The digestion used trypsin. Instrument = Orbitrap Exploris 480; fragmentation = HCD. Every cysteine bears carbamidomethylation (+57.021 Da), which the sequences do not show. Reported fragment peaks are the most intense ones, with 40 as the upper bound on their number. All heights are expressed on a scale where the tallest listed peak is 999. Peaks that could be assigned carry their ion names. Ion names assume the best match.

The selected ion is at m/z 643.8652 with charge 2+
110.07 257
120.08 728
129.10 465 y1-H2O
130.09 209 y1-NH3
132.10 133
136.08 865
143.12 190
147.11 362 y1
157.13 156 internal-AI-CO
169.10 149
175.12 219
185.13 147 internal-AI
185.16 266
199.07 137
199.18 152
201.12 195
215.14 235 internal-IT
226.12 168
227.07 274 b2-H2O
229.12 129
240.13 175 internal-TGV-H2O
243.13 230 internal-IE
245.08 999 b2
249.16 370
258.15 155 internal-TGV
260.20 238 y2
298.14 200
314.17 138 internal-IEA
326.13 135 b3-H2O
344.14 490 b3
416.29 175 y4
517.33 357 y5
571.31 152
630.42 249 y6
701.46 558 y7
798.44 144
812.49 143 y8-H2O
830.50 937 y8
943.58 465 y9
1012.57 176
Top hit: EDVIEAITGVLK [99%]
Modified residues: none
Precursor mass error: +2.3 ppm
Bonds covered: 9 of 11
Measured neutral mass: 1285.716 Da